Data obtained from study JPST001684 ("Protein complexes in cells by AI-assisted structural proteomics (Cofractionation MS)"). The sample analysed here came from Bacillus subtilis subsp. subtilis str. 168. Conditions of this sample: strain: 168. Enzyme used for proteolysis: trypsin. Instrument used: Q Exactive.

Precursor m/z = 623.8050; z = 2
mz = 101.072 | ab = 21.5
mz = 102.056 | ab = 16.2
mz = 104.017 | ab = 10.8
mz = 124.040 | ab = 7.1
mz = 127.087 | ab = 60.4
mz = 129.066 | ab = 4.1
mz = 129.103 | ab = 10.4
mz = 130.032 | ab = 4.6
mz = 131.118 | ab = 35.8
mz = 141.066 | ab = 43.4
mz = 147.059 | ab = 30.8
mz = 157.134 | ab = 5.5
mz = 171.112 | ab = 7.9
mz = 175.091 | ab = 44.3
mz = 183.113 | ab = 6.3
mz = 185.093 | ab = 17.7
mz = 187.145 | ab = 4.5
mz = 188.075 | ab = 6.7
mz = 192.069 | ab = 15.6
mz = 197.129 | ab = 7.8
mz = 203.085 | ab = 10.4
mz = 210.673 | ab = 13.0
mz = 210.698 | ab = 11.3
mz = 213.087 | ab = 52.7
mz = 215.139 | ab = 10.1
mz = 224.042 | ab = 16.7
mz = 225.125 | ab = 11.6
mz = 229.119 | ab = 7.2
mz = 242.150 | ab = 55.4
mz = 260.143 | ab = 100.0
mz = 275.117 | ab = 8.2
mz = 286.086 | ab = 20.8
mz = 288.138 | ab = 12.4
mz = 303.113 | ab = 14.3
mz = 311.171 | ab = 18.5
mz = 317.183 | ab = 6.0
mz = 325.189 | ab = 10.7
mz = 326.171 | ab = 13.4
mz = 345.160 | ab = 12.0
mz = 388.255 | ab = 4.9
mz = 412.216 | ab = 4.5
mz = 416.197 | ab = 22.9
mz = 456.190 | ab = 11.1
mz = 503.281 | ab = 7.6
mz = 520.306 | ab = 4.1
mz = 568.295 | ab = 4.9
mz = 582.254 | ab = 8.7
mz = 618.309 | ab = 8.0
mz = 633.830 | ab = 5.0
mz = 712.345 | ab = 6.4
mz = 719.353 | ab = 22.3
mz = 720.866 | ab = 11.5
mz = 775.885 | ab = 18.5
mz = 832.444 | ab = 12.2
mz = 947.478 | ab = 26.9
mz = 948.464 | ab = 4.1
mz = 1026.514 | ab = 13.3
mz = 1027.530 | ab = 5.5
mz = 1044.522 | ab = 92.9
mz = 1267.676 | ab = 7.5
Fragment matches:
101.072 → imm. Q
129.103 → y1-H2O
175.091 → a2
203.085 → b2
326.171 → internal PDL
388.255 → y3
503.281 → y4
618.309 → y5
719.353 → y6
832.444 → y7
947.478 → y8
1026.514 → y9-H2O
1044.522 → y9
Possible identities:
* AMPDLTDDQLK (0.99)
Modified residues: none; Molecular formula: C52H87N13O20S; Calculated monoisotopic mass: 1245.5911 Da; Backbone bonds with an ion: 7 of 10; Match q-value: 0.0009; Taxon: Bacillus subtilis; Precursor neutral mass: 1245.595 Da